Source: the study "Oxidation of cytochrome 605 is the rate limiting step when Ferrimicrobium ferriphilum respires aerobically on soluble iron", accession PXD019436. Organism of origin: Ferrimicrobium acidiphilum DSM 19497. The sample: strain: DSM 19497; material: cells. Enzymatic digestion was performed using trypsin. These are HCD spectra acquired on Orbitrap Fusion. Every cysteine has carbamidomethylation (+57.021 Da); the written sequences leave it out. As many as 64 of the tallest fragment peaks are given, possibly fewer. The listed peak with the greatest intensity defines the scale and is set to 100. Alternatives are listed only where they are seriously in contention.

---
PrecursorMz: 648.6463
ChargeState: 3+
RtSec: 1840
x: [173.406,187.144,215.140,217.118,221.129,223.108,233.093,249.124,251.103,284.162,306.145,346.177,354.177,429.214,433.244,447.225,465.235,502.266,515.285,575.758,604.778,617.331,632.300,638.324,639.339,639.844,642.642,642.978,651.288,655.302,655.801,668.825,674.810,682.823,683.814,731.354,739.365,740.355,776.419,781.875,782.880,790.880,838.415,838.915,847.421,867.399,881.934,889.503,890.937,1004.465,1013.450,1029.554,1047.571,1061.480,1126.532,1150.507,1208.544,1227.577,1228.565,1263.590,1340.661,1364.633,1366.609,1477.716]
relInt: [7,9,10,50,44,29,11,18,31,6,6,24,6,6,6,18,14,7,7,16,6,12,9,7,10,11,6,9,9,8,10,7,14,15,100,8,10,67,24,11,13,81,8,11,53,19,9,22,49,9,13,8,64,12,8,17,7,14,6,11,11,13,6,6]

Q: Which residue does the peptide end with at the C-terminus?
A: The residue is threonine (T).

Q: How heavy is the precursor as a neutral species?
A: From (m/z − 1.00728) × 3 we get 1942.917 Da.

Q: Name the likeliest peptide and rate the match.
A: {"YSLTIGTFGHGGDGNLHPT": "very strong"}

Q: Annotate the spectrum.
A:
683.814,y14²⁺
790.880,y16²⁺
740.355,y15²⁺
847.421,y17²⁺
217.118,y2
890.937,y18²⁺
221.129,internal-TF-CO
251.103,b2
223.108,a2
346.177,b3-H2O
867.399,y9
249.124,internal-TF
447.225,b4-H2O
465.235,b4
674.810,y14-H2O²⁺
1061.480,y11
617.331,b6-H2O
838.915,y17-NH3²⁺
781.875,y16-H2O²⁺
233.093,b2-H2O
655.801,y13²⁺ iso1
215.140,internal-LT
881.934,y18-H2O²⁺
1004.465,y10
187.144,internal-LT-CO
642.978,prec-NH3³⁺
838.415,y17-H2O²⁺
731.354,y15-H2O²⁺
655.302,y13²⁺
1208.544,y12
638.324,y6
604.778,y12²⁺
306.145,internal-GTF
354.177,y3
642.642,prec-H2O³⁺
1366.609,y14

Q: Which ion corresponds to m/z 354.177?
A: The ion y3 accounts for m/z 354.177: the last 3 residues (HPT), charge 1+.

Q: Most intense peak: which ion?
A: The ion observed at m/z 683.814 is y14²⁺. It represents the last 14 residues (GTFGHGGDGNLHPT), charge 2+.

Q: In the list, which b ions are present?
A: b2 and b4.

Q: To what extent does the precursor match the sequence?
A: The calculated value is m/z 648.6464, and the resulting error is -0.1 ppm.